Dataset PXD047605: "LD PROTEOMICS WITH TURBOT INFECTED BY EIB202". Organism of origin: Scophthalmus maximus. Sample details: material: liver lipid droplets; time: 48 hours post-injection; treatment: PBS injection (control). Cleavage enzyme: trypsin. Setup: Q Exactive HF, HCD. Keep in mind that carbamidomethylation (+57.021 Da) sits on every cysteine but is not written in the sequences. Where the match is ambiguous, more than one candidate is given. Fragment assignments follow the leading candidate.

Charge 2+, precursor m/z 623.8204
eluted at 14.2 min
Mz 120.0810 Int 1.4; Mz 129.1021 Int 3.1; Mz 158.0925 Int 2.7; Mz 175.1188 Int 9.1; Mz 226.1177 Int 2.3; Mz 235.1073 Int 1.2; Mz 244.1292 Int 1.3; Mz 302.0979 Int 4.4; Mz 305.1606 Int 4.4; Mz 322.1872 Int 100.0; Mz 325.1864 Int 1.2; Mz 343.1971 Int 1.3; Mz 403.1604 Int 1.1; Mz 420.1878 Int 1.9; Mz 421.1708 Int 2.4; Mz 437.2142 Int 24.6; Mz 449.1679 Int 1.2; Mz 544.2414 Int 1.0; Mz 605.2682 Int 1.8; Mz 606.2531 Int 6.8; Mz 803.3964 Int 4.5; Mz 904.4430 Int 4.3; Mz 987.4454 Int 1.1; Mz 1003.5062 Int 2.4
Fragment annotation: {"y7": 803.40, "y8": 904.44, "y9": 1003.51, "b2": 244.13, "b3": 343.20, "b9": 987.45, "y1-18": 129.10, "b2-18": 226.12, "b3-18": 325.19}
Proposed sequence: DKVTPMAEDIK, strong, 90%
PTMs: none
Matched intensity: 12%
Backbone bonds with an ion: 4 of 10
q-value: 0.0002
Observed mass: 1245.626 Da
Order taken from the database: D1-K2, P5-D9, I10-K11